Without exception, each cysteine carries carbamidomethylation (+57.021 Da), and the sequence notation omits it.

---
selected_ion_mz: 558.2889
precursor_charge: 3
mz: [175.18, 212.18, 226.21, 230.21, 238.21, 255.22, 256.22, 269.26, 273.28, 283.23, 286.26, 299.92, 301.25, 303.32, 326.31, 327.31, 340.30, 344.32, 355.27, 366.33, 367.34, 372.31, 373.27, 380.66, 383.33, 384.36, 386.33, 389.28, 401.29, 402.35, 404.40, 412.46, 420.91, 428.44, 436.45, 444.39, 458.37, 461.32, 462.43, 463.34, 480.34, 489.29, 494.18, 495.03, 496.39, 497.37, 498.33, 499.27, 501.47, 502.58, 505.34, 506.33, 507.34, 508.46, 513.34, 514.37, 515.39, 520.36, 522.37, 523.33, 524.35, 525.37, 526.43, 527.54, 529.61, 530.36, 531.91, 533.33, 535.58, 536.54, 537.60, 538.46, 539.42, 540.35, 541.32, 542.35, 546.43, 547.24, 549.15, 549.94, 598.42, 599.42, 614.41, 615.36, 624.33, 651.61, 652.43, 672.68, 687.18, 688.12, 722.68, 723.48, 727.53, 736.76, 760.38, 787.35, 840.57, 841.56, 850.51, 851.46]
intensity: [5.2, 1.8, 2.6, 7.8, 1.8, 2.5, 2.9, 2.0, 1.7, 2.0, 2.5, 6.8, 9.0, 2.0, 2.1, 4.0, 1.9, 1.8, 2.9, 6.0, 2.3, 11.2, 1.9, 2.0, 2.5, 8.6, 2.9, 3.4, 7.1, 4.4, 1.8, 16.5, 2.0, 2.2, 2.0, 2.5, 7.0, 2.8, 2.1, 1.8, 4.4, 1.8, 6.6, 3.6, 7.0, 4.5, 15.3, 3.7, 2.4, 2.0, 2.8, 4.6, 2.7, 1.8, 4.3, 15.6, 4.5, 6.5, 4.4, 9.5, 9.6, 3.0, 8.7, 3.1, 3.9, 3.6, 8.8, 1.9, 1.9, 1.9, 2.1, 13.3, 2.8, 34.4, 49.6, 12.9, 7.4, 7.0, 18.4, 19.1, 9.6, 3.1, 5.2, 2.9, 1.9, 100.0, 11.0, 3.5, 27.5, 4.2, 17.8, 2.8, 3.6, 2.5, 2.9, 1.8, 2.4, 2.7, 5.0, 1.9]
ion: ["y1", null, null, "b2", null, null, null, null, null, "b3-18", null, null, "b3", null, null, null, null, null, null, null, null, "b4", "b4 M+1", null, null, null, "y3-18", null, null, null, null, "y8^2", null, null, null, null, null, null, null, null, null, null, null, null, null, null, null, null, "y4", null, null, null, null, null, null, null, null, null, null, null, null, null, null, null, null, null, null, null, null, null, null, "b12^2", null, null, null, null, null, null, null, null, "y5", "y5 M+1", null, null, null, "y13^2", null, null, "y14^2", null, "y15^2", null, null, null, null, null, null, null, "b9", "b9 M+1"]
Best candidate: DNAAPRPGAPGAPPQTR
Match probability: 99%
Next best: nothing close
Modified residues: none | Formula: C70H113N25O23 | Calculated mass: 1671.8441 Da | Precursor error: +0.5 ppm | Bond coverage: 7 of 16 | Neutral mass: 1671.845 Da

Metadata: Sample species: Magallana gigas. Experimental condition: material: gill mitochondria; extract: phosphoprotein-enriched mitochondrial proteins. Protease for the digest: trypsin. Expect fragment mass errors of up to 0.5 m/z.